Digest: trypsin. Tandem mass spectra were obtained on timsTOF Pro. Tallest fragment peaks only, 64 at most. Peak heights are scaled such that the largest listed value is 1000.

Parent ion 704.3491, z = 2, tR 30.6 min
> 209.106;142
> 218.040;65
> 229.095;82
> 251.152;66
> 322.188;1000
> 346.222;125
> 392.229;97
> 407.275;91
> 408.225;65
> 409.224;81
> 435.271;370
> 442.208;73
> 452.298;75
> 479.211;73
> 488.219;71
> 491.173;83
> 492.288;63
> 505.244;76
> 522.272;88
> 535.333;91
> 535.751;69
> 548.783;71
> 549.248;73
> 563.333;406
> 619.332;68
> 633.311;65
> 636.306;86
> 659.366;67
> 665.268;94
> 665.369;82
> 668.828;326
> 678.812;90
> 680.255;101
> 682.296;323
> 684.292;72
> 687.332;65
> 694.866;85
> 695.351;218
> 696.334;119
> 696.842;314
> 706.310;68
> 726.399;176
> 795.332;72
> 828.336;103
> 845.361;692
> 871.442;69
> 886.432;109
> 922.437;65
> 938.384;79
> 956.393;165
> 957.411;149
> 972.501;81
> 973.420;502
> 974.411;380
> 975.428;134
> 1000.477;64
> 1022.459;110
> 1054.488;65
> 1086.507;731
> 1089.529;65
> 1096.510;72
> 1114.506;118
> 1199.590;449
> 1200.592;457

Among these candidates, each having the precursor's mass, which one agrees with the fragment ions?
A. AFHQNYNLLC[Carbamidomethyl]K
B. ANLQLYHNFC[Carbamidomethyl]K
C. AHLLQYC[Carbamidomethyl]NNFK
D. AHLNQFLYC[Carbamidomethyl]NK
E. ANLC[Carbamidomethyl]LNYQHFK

Selected: C, AHLLQYC[Carbamidomethyl]NNFK. Tally of matched b and y ions: 1 for A, 1 for B, 16 for C, 5 for D and 2 for E.

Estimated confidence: 99%
Fragment matches:
b_2	209.106
internal NN	229.095
internal HL	251.152
b_3	322.188
a_4	407.275
y_3	408.225
b_4	435.271
y_4-NH3	505.244
y_4	522.272
a_5	535.333
b_9-NH3^2	549.248
b_5	563.333
y_5-NH3	665.268
y_10^2	668.828
y_5	682.296
precursor-H2O^2	695.351
b_6	726.399
y_6-NH3	828.336
y_6	845.361
b_7	886.432
y_7-NH3	956.393
y_7	973.420
b_8	1000.477
y_8	1086.507
b_9-H2O	1096.510
b_9	1114.506
y_9	1199.590
y_9 isotope	1200.592